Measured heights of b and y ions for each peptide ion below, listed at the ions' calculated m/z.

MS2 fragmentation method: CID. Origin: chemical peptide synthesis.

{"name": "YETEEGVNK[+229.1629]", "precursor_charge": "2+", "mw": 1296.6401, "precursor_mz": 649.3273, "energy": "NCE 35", "mz": [293.113, 376.276, 388.229, 394.161, 452.750, 490.319, 503.274, 523.203, 567.796, 589.387, 709.268, 775.451, 808.336, 904.494, 922.379, 1005.541], "intensity": [10, 26, 5, 5, 2, 100, 23, 8, 4, 15, 5, 27, 31, 12, 6, 12], "ann": ["b_2", "y_1", "y_5++", "b_3", "y_6++", "y_2", "y_7++", "b_4", "y_8++", "y_3", "b_6", "y_5", "b_7", "y_6", "b_8", "y_7"]}

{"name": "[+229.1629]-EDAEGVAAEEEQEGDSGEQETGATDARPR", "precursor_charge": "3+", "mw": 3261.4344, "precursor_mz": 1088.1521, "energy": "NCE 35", "mz": [359.213, 422.225, 428.273, 472.749, 474.240, 499.310, 537.270, 545.277, 601.300, 614.337, 674.319, 694.332, 715.385, 731.341, 737.848, 786.422, 795.361, 823.872, 830.409, 843.443, 888.393, 901.446, 944.491, 952.422, 972.484, 1016.944, 1073.533, 1101.526, 1181.505, 1201.592, 1217.023, 1230.569, 1266.558, 1295.068, 1330.635, 1359.611, 1387.656, 1395.108, 1452.622, 1474.688, 1487.670, 1496.142, 1544.669, 1616.713, 1646.736, 1673.734, 1788.761, 1875.793, 1932.814], "intensity": [3, 1, 2, 11, 23, 62, 2, 5, 10, 2, 15, 4, 3, 9, 100, 3, 2, 20, 24, 3, 3, 23, 8, 6, 14, 5, 11, 14, 6, 2, 6, 17, 3, 20, 1, 25, 2, 50, 9, 9, 13, 13, 4, 18, 2, 4, 47, 2, 2], "ann": ["b_1", "y_8++", "y_3", "y_9++", "b_2", "y_4", "y_10++", "b_3", "y_11++", "y_5", "b_4", "y_13++", "y_6", "b_5", "y_14++", "y_7", "y_15++", "y_16++", "b_6", "y_8", "y_17++", "b_7", "y_9", "y_18++", "b_8", "y_19++", "y_10", "b_9", "y_22++", "y_11", "y_23++", "b_10", "y_24++", "y_25++", "y_12", "b_11", "y_13", "y_27++", "y_28++", "y_14", "b_12", "b_27++", "b_28++", "b_13", "y_16", "b_14", "b_15", "b_16", "b_17"]}

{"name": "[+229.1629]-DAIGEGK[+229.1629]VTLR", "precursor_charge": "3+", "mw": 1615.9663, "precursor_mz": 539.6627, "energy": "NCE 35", "mz": [175.119, 288.203, 345.197, 389.251, 416.234, 423.292, 451.803, 488.319, 516.324, 529.318, 565.335, 586.340, 601.377, 614.869, 636.896, 665.393, 715.382, 721.935, 772.404, 902.598, 1088.662], "intensity": [12, 3, 24, 3, 13, 2, 100, 3, 3, 20, 39, 9, 17, 22, 37, 55, 31, 66, 1, 1, 1], "ann": ["y_1", "y_2", "b_1", "y_3", "b_2", "y_5++", "y_6++", "y_4", "y_7++", "b_3", "b_7++", "b_4", "y_9++", "b_8++", "y_10++", "b_9++", "b_5", "b_10++", "b_6", "y_6", "y_8"]}